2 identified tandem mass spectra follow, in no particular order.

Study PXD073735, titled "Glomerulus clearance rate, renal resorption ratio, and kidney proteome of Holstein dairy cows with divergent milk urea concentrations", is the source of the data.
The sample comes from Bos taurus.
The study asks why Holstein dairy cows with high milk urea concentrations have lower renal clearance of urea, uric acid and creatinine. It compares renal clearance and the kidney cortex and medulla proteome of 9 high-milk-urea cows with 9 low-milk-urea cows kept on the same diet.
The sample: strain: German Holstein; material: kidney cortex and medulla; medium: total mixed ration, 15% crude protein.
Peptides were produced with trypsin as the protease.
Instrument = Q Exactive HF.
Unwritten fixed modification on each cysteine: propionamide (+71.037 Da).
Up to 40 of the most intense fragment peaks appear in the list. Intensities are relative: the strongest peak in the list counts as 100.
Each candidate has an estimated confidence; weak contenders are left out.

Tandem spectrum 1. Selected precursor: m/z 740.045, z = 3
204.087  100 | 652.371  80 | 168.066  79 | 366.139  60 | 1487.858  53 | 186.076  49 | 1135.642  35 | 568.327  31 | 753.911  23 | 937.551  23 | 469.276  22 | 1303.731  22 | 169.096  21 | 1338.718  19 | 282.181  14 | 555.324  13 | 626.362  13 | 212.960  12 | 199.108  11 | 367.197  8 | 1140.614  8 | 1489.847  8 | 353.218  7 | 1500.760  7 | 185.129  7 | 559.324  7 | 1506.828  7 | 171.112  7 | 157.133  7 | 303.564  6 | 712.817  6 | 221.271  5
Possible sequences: {"ALPAPTPTLAPVPSR, carrying O-linked sugar of composition HexNAc2Hex2 (+730.264 Da) at an undetermined site": "highly likely, 90%"}
Peaks accounted for:
204.087  100 = HexNAc oxonium | 652.371  80 = y13²⁺ | 168.066  79 = HexNAc-2H2O oxonium | 366.139  60 = HexHexNAc oxonium | 1487.858  53 = Y0 | 186.076  49 = HexNAc-H2O oxonium | 1135.642  35 = y11 | 568.327  31 = y11²⁺ | 753.911  23 = unassigned | 937.551  23 = y9 | 469.276  22 = y9²⁺ | 1303.731  22 = y13 | 169.096  21 = int PA | 1338.718  19 = unassigned | 282.181  14 = b3 | 555.324  13 = y5 | 626.362  13 = y6 | 212.960  12 = unassigned | 199.108  11 = int PT | 367.197  8 = int PAPT | 1140.614  8 = unassigned | 1489.847  8 = unassigned | 353.218  7 = b4 | 1500.760  7 = unassigned | 185.129  7 = b2 | 559.324  7 = y11-H2O²⁺ | 1506.828  7 = unassigned | 171.112  7 = int PT-CO | 157.133  7 = a2 | 303.564  6 = unassigned | 712.817  6 = unassigned | 221.271  5 = unassigned

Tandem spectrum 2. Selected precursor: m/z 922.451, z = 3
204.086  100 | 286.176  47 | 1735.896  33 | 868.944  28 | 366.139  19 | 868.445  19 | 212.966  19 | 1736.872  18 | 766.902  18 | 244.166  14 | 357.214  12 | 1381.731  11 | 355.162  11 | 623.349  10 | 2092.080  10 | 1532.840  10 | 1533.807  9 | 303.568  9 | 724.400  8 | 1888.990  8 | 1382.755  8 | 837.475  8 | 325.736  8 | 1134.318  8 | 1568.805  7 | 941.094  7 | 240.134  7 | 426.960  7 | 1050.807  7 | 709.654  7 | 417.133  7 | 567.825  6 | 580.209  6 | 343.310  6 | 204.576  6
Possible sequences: {"SVVAPAADGGLNLTSTFLR carrying about 876 Da of N-glycan of unsettled composition": "highly likely, 90%"}
Peaks accounted for:
204.086  100 = HexNAc oxonium | 286.176  47 = b3 | 1735.896  33 = unassigned | 868.944  28 = unassigned | 366.139  19 = HexHexNAc oxonium | 868.445  19 = unassigned | 212.966  19 = unassigned | 1736.872  18 = unassigned | 766.902  18 = y15²⁺ | 244.166  14 = unassigned | 357.214  12 = b4 | 1381.731  11 = unassigned | 355.162  11 = int PAAD | 623.349  10 = y5 | 2092.080  10 = Y1 | 1532.840  10 = unassigned | 1533.807  9 = unassigned | 303.568  9 = unassigned | 724.400  8 = y6 | 1888.990  8 = Y0 | 1382.755  8 = unassigned | 837.475  8 = y7 | 325.736  8 = unassigned | 1134.318  8 = unassigned | 1568.805  7 = unassigned | 941.094  7 = unassigned | 240.134  7 = int APA | 426.960  7 = unassigned | 1050.807  7 = unassigned | 709.654  7 = unassigned | 417.133  7 = unassigned | 567.825  6 = unassigned | 580.209  6 = unassigned | 343.310  6 = unassigned | 204.576  6 = unassigned